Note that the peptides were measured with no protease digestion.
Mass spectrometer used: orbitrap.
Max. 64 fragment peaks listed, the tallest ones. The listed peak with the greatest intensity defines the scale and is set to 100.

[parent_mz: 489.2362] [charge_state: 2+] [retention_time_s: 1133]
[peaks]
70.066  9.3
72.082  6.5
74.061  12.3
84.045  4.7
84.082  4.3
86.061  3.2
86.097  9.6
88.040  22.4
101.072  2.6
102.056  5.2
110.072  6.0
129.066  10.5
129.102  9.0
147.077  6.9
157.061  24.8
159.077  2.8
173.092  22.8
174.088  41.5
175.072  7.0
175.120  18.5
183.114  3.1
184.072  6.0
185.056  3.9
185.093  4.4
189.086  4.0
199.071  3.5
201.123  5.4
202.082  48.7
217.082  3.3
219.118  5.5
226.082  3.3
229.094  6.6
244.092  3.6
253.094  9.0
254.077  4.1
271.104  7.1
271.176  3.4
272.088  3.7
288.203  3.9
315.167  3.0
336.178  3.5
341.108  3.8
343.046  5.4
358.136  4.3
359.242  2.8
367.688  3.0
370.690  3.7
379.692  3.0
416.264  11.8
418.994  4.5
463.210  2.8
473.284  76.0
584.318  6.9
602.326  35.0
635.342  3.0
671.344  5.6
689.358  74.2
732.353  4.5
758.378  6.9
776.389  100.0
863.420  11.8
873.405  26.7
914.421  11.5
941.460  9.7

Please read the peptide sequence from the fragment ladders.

From precursor m/z 489.2362 and charge 2+, the neutral mass comes to 976.458 Da.

Starting from water plus a proton (19.018), the y series reads from the C-terminus:
y1 175.120: +156.102 = R
y2 288.203: +113.083 = L/I
y3 359.242: +71.039 = A
y4 416.264: +57.022 = G
y5 473.284: +57.020 = G
y6 602.326: +129.042 = E
y7 689.358: +87.032 = S
y8 776.389: +87.031 = S
y9 863.420: +87.031 = S
How far from the last y ion to MH+? 114.05 = N

The spectrum is assigned to NSSSEGGALR, calculated mass 976.457 Da. Telling L from I takes more than these masses.

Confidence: 99%
Peaks accounted for: 84.05 -> Imm-E-H2O, 86.10 -> Imm-L/I, 101.07 -> internal GA-CO, 102.06 -> Imm-E, 129.07 -> internal GA, 147.08 -> internal SS-CO, 157.06 -> internal SS-H2O, 174.09 -> a2, 175.07 -> internal SS, 175.12 -> y1, 184.07 -> b2-H2O, 185.06 -> b2-NH3, 189.09 -> internal SE-CO, 199.07 -> internal SE-H2O, 202.08 -> b2, 217.08 -> internal SE, 226.08 -> internal EGG-H2O, 244.09 -> internal EGG, 271.10 -> b3-H2O, 271.18 -> y2-NH3, 272.09 -> b3-NH3, 288.20 -> y2, 336.18 -> y7-H2O++, 358.14 -> b4-H2O, 359.24 -> y3, 379.69 -> y8-H2O++, 416.26 -> y4, 473.28 -> y5, 584.32 -> y6-H2O, 602.33 -> y6, 671.34 -> y7-H2O, 689.36 -> y7, 758.38 -> y8-H2O, 776.39 -> y8, 863.42 -> y9